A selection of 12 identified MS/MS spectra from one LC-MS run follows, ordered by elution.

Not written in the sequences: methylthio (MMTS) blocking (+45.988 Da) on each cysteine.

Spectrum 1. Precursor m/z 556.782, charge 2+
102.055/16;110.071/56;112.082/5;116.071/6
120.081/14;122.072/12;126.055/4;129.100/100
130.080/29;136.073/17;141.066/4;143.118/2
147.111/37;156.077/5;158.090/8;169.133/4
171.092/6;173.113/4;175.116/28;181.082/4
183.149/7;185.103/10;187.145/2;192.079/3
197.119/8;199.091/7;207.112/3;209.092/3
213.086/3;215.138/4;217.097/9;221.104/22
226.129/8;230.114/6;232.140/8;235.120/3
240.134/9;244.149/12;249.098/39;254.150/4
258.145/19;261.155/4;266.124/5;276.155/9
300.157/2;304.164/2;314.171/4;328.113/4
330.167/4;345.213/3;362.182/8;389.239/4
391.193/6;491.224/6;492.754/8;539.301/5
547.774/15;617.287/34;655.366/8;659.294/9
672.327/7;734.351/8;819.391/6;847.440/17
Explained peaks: 147.11 y1, 276.16 y2, 389.24 y3, 734.35 y6, 847.44 y7, 492.75 y8^2, 266.12 b2, 258.15 y2-18, 249.10 b2-17, 362.18 b3-17, 491.22 b4-17, 819.39 b7-18, 547.77 parent-18^2, 330.17 LES internal, 102.06 imm E, 110.07 imm H
Sequences that fit: {"QHLESELEK": 0.99}

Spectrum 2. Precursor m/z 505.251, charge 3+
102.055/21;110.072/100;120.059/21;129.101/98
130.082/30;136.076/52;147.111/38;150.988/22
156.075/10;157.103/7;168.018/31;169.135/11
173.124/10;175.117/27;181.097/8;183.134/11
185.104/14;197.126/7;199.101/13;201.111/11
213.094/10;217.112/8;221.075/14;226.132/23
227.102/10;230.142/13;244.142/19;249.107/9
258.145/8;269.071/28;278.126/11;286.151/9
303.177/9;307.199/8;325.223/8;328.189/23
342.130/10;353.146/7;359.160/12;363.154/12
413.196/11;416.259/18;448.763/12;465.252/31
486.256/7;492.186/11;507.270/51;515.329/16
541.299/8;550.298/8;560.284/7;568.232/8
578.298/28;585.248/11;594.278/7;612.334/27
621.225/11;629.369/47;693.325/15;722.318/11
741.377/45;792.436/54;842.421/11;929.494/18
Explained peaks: 175.12 y1, 303.18 y2, 416.26 y3, 515.33 y4, 629.37 y5, 792.44 y6, 929.49 y7, 465.25 y7^2, 578.30 y9^2, 693.33 y11^2, 359.16 b3, 585.25 b5, 722.32 b6, 286.15 y2-17, 227.10 b2-17, 342.13 b3-17, 568.23 b5-17, 353.15 b6-17^2, 102.06 imm E, 110.07 imm H, 136.08 imm Y
Sequences that fit: {"KDDPEHYNVIQR": 0.99}

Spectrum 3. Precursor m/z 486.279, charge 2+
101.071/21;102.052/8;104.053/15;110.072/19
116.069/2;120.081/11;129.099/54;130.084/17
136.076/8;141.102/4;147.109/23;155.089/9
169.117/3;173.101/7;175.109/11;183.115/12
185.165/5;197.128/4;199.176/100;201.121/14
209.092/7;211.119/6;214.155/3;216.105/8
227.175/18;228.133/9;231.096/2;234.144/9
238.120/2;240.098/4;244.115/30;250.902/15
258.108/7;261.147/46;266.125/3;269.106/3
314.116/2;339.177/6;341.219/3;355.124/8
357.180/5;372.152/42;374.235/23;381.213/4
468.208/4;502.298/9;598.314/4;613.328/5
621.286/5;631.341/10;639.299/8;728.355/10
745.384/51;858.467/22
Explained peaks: 374.24 y3, 502.30 y4, 631.34 y5, 745.38 y6, 858.47 y7, 227.18 b2, 341.22 b3, 598.31 b5, 130.08 y1-17, 613.33 y5-18, 728.36 y6-17, 372.15 NEQ internal, 101.07 imm Q
Sequences that fit: {"LLNEQINK": 0.99}

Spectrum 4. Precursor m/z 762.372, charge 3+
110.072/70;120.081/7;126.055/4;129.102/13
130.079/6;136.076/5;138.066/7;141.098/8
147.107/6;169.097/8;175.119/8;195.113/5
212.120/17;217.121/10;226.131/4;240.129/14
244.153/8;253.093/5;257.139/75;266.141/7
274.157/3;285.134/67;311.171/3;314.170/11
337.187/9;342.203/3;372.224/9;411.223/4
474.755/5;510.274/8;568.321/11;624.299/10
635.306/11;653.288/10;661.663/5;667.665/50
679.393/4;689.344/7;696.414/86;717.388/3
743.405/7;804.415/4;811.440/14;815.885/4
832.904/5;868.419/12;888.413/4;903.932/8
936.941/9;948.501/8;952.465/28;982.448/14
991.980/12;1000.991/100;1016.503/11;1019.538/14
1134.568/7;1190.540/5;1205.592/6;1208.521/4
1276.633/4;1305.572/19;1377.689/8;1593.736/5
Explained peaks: 372.22 y4, 696.41 y7, 811.44 y8, 948.50 y9, 474.76 y9^2, 1019.54 y10, 510.27 y10^2, 1134.57 y11, 1205.59 y12, 1276.63 y13, 1377.69 y14, 689.34 y14^2, 832.90 y17^2, 868.42 y18^2, 903.93 y19^2, 952.47 y20^2, 1000.99 y21^2, 667.67 y21^3, 285.13 b2, 129.10 y1-18, 679.39 y7-17, 991.98 y21-18^2, 257.14 a2, 169.10 PA internal, 195.11 PP internal, 253.09 HD internal, 311.17 PAAA internal, 337.19 PPAA internal, 110.07 imm H, 120.08 imm F
Sequences that fit: {"HFPPAAATDTAADAHDPARPGAK": 0.99}

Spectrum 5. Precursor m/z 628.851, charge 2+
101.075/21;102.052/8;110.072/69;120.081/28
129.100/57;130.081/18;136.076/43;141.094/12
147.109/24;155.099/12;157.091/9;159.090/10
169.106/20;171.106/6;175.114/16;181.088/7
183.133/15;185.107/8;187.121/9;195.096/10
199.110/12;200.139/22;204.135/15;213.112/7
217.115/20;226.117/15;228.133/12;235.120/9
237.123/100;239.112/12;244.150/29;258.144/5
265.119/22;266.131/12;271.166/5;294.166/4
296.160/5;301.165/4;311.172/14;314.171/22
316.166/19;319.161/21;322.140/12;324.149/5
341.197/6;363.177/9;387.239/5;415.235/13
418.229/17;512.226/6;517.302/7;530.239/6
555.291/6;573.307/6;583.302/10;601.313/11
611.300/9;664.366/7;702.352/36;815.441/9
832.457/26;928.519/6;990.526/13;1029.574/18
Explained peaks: 702.35 y7, 815.44 y8, 928.52 y9, 1029.57 y10, 228.13 b2, 311.17 b3-18, 200.14 a2
Sequences that fit: {"NITLLPNTSGAR": 0.90}

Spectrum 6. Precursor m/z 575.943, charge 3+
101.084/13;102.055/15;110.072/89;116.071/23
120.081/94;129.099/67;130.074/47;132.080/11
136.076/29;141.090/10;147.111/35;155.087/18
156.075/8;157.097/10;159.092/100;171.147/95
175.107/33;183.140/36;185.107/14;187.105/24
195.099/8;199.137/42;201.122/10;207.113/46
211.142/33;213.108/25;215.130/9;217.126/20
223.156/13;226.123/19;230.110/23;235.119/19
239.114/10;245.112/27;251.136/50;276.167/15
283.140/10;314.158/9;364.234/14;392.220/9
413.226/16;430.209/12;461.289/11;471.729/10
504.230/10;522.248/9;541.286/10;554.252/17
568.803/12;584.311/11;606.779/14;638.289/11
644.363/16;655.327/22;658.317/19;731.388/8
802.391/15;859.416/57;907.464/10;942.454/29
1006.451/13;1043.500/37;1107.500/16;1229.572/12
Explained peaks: 276.17 y2, 413.23 y3, 541.29 y4, 655.33 y5, 802.39 y6, 859.42 y7, 430.21 y7^2, 1006.45 y8, 1107.50 y9, 554.25 y9^2, 130.07 y2-17^2, 942.45 y8-64, 1043.50 y9-64, 1229.57 y10-64, 171.15 a2, 239.11 HT internal, 110.07 imm H, 120.08 imm F, 159.09 imm W
Sequences that fit: {"VVSFWTM(ox)GFNQHTR": 0.99}

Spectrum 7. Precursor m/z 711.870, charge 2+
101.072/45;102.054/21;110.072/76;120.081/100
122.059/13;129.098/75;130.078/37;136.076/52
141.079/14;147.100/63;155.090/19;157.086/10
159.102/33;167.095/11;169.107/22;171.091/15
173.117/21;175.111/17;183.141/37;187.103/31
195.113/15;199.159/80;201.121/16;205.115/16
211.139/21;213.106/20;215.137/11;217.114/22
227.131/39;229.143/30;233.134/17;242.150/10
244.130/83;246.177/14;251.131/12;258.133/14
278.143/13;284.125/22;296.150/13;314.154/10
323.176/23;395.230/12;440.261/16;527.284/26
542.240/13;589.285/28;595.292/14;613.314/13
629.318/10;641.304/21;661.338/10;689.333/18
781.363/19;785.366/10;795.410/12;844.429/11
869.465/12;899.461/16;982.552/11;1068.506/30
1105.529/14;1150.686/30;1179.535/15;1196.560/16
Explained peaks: 246.18 y2, 595.29 y5, 795.41 y7, 1068.51 y10, 1196.56 y11, 527.28 b5, 1179.54 y11-17, 395.23 b4-17
Sequences that fit: {"IIQGDTSLCSIVK": 0.90}

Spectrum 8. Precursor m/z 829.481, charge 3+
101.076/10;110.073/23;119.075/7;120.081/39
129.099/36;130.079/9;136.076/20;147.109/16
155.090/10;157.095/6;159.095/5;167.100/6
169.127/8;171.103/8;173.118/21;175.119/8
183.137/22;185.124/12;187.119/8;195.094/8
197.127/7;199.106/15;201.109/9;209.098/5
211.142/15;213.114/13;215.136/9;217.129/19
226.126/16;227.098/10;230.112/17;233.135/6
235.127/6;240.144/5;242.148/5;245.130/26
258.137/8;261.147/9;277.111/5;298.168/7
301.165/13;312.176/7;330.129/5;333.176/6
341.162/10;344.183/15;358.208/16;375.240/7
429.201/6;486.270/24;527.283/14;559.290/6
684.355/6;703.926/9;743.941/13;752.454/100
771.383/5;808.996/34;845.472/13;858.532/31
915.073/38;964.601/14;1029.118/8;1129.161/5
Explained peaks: 175.12 y1, 173.12 y3^2, 703.93 y13^2, 752.45 y14^2, 809.00 y15^2, 858.53 y16^2, 915.07 y17^2, 964.60 y18^2, 1029.12 y19^2, 1129.16 y21^2, 230.11 b2, 771.38 b7, 743.94 y14-17^2, 330.13 AEE internal, 429.20 AEEV internal
Sequences that fit: {"TQAEEVIVLPPPTTVSRPIIGIR": 0.90}

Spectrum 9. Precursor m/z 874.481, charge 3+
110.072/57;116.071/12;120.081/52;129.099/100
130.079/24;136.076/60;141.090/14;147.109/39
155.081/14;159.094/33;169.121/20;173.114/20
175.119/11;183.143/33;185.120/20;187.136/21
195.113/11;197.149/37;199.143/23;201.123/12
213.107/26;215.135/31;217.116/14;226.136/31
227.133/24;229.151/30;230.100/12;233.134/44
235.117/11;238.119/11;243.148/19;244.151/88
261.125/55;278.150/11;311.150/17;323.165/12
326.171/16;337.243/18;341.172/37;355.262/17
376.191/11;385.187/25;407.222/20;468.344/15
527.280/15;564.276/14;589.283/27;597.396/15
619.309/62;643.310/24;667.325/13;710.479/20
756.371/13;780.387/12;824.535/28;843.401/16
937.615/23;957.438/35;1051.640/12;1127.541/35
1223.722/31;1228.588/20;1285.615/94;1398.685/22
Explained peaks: 407.22 y3, 619.31 y5, 756.37 y6, 843.40 y7, 957.44 y8, 1127.54 y10, 564.28 y10^2, 1228.59 y11, 1285.62 y12, 643.31 y12^2, 1398.69 y13, 597.40 b5, 710.48 b6, 824.54 b7, 937.62 b8, 1051.64 b10, 1223.72 b12, 110.07 imm H, 136.08 imm Y
Sequences that fit: {"KLILEINLGGTAIGTGINSHPDYPK": 0.99}

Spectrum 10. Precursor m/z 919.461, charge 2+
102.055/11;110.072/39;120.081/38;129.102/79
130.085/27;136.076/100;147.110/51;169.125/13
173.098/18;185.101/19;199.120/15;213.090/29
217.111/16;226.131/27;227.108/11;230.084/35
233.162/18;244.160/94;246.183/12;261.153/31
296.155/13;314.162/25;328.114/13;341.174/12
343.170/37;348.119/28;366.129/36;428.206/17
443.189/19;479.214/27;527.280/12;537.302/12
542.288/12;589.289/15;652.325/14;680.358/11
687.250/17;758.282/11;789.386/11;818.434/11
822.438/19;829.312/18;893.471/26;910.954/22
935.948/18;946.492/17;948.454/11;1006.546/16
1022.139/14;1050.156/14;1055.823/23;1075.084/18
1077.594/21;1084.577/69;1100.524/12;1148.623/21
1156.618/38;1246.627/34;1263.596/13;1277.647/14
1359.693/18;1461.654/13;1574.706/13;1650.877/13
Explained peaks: 147.11 y1, 246.18 y2, 946.49 y8, 542.29 y9^2, 1246.63 y10, 1359.69 y11, 680.36 y11^2, 818.43 y13^2, 366.13 b3, 479.21 b4, 1263.60 b10, 129.10 y1-18, 130.09 y1-17, 348.12 b3-18, 1461.65 b12-18, 910.95 parent-17^2, 102.06 imm E, 110.07 imm H, 136.08 imm Y
Sequences that fit: {"DSYLLYHEELESLVK": 0.99}

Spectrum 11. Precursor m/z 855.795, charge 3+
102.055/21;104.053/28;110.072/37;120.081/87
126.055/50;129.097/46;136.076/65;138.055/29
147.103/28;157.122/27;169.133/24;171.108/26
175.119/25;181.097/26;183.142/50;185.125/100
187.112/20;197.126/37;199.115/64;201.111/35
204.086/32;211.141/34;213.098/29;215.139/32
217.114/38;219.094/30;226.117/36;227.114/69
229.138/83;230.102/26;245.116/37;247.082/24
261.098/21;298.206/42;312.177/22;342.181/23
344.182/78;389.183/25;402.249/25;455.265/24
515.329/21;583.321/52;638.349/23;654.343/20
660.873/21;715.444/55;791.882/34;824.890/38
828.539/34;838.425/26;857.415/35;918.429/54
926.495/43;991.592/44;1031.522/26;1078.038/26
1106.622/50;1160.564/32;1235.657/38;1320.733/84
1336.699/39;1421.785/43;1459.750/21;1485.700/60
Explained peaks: 654.34 y5, 1320.73 y11, 660.87 y11^2, 1421.79 y12, 1078.04 y19^2, 185.13 b2, 102.06 imm E, 104.05 imm M, 136.08 imm Y
Sequences that fit: {"IAILGAM(ox)SEEITPLLETLKDYTK": 0.90}

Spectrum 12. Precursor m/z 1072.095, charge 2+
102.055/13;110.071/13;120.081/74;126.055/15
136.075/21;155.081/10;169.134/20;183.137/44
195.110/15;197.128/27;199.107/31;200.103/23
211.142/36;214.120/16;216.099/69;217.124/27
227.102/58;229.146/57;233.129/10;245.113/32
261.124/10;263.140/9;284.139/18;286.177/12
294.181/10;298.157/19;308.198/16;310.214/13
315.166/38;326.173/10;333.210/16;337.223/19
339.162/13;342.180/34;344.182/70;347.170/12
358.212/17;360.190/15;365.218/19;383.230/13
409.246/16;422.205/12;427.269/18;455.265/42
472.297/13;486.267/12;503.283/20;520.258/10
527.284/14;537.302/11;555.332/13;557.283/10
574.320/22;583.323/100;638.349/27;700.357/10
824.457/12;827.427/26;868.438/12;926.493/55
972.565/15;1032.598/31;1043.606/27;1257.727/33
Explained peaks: 503.28 y4, 574.32 y5, 972.57 y9, 1043.61 y10, 1257.73 y12, 216.10 b2, 315.17 b3, 557.28 b5, 868.44 b8-18, 102.06 imm E
Sequences that fit: {"SQVLEESITLAITALANELK": 0.90}

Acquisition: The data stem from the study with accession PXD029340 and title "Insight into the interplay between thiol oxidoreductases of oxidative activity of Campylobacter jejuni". Species sampled: Campylobacter jejuni subsp. jejuni 81116. Conditions of this sample: strain: 81116; genome: CP000814; material: cells; extract: periplasmic proteins (osmotic shock, TCA precipitation); medium: BHI with 5% fetal bovine serum; time: 16-18 h; setting: microaerobic, 37 °C. enzyme=trypsin. Instrument used: Q Exactive.